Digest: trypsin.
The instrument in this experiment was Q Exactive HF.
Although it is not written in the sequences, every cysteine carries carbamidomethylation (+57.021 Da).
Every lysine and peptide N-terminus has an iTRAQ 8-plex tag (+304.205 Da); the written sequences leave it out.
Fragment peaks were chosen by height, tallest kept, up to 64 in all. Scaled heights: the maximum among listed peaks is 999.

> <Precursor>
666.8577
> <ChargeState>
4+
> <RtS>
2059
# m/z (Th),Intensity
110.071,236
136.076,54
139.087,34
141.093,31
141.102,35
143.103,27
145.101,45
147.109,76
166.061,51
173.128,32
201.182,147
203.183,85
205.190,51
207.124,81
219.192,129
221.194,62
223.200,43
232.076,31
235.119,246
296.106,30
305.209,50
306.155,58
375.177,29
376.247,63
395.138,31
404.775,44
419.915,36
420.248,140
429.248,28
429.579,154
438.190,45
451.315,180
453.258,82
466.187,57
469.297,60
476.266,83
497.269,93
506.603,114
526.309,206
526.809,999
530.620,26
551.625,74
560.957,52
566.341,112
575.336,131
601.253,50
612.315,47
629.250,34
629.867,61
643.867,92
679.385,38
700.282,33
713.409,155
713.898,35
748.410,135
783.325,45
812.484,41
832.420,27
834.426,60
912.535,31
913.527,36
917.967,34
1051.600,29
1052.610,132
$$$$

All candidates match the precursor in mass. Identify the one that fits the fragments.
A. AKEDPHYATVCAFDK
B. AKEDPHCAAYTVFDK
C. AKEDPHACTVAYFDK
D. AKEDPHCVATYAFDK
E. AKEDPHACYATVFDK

Answer: E
b and y ion matches: 11 for A, 14 for B, 14 for C, 11 for D and 17 for E.

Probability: 99%
Matched peaks: imm H = 110.071, imm Y = 136.076, int. PH-28 = 207.124, int. AC = 232.076, int. PH = 235.119, tag ion = 305.209, int. PHA = 306.155, b1 = 376.247, int. ACY = 395.138, b2^2 = 404.775, b6^3 = 429.579, y1 = 451.315, b7^3 = 453.258, int. PHAC = 466.187, b3^2 = 469.297, b8^3 = 506.603, b4^2 = 526.809, b9^3 = 560.957, y2 = 566.341, b5^2 = 575.336, int. PHACY = 629.250, b6^2 = 643.867, b7^2 = 679.385, int. PHACYA = 700.282, y3 = 713.409, y4 = 812.484, b9-17^2 = 832.420, y5 = 913.527, b11-18^2 = 917.967, b4 = 1052.610